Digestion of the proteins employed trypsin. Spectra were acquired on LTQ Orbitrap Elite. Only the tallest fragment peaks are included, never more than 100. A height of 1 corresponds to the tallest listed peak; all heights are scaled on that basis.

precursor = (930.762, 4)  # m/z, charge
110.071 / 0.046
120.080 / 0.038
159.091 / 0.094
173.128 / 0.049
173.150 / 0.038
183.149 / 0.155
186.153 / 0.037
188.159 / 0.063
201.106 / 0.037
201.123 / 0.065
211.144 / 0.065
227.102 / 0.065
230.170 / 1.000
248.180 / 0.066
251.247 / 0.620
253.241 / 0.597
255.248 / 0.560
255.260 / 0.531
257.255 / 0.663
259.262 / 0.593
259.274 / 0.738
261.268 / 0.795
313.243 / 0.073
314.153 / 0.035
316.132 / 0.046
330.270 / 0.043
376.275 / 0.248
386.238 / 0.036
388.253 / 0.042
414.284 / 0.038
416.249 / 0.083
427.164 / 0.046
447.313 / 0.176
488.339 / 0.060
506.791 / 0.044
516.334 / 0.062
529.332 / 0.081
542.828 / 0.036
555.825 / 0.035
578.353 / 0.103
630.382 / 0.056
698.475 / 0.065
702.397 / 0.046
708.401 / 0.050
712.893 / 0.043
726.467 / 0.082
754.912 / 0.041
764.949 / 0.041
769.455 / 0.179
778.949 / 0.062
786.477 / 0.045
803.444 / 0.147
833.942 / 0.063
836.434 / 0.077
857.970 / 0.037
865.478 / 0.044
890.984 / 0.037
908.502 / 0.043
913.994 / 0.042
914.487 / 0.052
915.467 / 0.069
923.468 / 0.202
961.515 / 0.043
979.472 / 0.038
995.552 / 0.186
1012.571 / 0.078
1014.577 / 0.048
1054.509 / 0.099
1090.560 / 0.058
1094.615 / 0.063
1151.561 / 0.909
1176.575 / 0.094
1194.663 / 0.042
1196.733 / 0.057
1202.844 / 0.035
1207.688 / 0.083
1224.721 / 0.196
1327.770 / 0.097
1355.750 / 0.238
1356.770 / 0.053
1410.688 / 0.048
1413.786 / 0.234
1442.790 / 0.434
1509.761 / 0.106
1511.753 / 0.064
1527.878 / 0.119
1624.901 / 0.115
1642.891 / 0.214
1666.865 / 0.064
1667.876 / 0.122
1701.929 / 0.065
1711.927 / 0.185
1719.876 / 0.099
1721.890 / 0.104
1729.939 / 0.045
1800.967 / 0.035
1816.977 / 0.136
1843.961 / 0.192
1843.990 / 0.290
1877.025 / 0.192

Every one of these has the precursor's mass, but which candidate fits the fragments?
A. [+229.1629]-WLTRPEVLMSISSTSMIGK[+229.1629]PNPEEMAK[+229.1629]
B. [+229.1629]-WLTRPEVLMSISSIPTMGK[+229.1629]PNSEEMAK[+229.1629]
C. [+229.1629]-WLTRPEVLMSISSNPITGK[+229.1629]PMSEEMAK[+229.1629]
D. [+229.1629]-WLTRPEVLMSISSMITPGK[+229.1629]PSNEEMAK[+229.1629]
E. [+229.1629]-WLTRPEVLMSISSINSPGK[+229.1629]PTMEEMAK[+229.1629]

[+229.1629]-WLTRPEVLMSISSNPITGK[+229.1629]PMSEEMAK[+229.1629], option C.

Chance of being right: 0.99
Interpreted peaks: {"159.091": "imm. W", "230.170": "cleaved tag", "316.132": "internal-PMS", "376.275": "y1+", "388.253": "a1+", "416.249": "b1+", "447.313": "y2+", "506.791": "b6++", "516.334": "internal-TGK[+229.1629]", "529.332": "b2+", "578.353": "y3+", "630.382": "b3+", "712.893": "b10-H2O++", "726.467": "internal-PITGK[+229.1629]", "754.912": "y9++", "769.455": "b4-NH3+", "786.477": "b4+", "833.942": "y11++", "836.434": "y5+", "865.478": "b13++", "913.994": "b14-NH3++", "923.468": "y6+", "995.552": "b6-NH3+", "1012.571": "b6+", "1054.509": "y7+", "1094.615": "b7-NH3+", "1151.561": "y8+", "1196.733": "a8+", "1207.688": "b8-NH3+", "1224.721": "b8+", "1327.770": "a9+", "1355.750": "b9+", "1442.790": "b10+", "1624.901": "b12-H2O+", "1642.891": "b12+", "1666.865": "y11+", "1667.876": "y11+ isotope", "1711.927": "b13-H2O+", "1729.939": "b13+", "1843.990": "b14+", "1877.025": "y13+"}